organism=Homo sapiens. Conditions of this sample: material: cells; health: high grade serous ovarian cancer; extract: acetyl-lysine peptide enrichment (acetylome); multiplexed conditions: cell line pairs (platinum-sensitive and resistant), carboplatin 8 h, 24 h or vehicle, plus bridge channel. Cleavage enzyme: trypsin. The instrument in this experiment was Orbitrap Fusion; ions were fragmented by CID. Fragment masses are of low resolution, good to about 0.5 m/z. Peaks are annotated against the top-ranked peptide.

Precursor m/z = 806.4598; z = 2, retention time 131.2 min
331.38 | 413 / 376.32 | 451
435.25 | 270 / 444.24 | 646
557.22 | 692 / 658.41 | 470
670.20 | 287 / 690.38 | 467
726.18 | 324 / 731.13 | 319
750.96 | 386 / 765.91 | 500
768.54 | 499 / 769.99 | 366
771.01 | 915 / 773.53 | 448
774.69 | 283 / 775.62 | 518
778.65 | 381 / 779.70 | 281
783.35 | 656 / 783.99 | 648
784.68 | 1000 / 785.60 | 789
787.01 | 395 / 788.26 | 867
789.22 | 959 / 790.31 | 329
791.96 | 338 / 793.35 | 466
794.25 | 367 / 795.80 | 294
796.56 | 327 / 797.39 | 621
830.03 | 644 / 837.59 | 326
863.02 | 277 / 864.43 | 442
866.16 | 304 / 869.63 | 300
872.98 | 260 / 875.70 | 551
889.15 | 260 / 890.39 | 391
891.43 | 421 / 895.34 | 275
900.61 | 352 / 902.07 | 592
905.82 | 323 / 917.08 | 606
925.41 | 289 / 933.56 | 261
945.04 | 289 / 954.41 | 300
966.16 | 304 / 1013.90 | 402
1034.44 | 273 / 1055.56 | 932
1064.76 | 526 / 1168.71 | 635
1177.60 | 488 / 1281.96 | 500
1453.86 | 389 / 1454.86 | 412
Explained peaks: y(3) +PYR at 435.25 | y(8) at 954.41 | y(9) +T at 1055.56 | y(10) +I at 1168.71 | y(11) +L at 1281.96 | b(1) +[+229.1629]-T at 331.38 | b(2) +L at 444.24 | b(3) +I at 557.22 | b(4) +T at 658.41 | b(7) +FAG at 933.56 | b(8) +M at 1064.76 | b(9) +I at 1177.60 | precursor-H2O++ at 797.39
Ranking:
1. [+229.1629]-TLITFAGMIPYR: 99%
Elemental formula: C73[13C]4H123N16[15N]O18S
Calculated mass: 1610.9057 Da
Error: -0.4 ppm
Intensity explained: 23%
Bonds covered: 7 of 11